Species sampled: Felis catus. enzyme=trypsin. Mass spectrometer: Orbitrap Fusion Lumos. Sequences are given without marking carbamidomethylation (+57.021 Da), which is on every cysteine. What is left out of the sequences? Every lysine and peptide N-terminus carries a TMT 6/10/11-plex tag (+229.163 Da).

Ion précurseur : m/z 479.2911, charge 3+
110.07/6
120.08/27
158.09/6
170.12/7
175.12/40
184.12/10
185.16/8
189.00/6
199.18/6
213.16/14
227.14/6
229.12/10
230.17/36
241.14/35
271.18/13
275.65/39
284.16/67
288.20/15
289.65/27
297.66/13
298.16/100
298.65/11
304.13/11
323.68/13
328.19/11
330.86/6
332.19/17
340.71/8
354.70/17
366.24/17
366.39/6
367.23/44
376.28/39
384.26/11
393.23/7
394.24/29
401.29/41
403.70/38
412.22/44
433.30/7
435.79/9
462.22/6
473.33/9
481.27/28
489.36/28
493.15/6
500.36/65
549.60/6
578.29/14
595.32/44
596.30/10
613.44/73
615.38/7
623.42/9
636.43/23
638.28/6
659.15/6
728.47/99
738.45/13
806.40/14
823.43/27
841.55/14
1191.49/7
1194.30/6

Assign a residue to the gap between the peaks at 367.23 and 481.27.
The distance between the peaks is 114.04, which fits the residue mass of asparagine (N), 114.04.

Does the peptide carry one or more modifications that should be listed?
No modifications to list.

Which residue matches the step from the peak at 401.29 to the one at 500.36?
Observed 99.07, residue mass 99.07, matched to valine (V).

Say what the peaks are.
175.12 y1 +R, 288.20 y2 +I, 401.29 y3 +I, 500.36 y4 +V, 613.44 y5 +L, 728.47 y6 +D, 841.55 y7 +L, 367.23 b1 +H, 184.12 b1(2+), 481.27 b2 +N, 241.14 b2(2+), 595.32 b3 +N, 298.16 b3(2+), 354.70 b4(2+) +L, 823.43 b5 +D, 412.22 b5(2+), 158.09 y1-NH3, 271.18 y2-NH3, 384.26 y3-NH3, 578.29 b3-NH3, 289.65 b3-NH3(2+), 806.40 b5-NH3, 403.70 b5-NH3(2+), 185.16 internal LV-CO, 213.16 internal LV, 229.12 internal LD, 328.19 internal DLV, 110.07 imm(H), 230.17 intact tag

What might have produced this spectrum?
HNNLDLVIIR
Conf.: firm

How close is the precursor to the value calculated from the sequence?
Taking 479.2909 as the calculated m/z, the error equals +0.3 ppm.